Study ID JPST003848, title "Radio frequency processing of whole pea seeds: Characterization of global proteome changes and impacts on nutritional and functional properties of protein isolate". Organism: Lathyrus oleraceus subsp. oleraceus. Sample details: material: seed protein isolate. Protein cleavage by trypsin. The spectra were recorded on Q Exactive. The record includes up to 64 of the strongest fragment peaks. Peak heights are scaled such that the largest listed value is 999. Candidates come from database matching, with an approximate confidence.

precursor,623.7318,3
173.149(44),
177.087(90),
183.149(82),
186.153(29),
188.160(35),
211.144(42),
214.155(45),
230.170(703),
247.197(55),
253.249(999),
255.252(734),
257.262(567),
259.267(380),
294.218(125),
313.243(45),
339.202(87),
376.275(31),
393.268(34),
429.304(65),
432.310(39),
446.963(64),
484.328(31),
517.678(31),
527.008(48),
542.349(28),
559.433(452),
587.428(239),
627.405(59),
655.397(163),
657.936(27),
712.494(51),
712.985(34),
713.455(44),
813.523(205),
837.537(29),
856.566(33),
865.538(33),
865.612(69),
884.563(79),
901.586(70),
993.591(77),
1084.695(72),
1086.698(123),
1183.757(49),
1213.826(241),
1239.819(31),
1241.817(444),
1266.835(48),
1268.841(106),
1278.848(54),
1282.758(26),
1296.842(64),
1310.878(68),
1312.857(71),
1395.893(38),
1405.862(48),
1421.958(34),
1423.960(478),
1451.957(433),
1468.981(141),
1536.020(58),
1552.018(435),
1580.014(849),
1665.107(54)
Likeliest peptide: [TMT6plex]-K[TMT6plex]PEAK[TMT6plex]PIQITG (almost certain, 98%)
Mods: a TMT 6/10/11-plex tag on the N-terminus, a TMT 6/10/11-plex tag on K1 and a TMT 6/10/11-plex tag on K5 | Molecular formula: C77[13C]12H152N17[15N]3O22 | Monoisotopic mass: 1868.1704 Da | Matched intensity: 51% | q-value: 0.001 | Precursor neutral mass: 1868.174 Da | Residues the ladder does not order: P2-E3, P6-I7, T10-G11
Annotated peaks: y2 = 177.087 | whole tag = 230.170 | b1++ = 294.218 | PIQ internal = 339.202 | a1 = 559.433 | b1 = 587.428 | PEAK[TMT6plex] internal = 655.397 | b3 = 813.523 | a4 = 856.566 | PEAK[TMT6plex]PI internal = 865.538 | b4 = 884.563 | a5 = 1213.826 | b5 = 1241.817 | y10 = 1282.758 | a7 = 1423.960 | b7 = 1451.957 | a8 = 1552.018 | b8 = 1580.014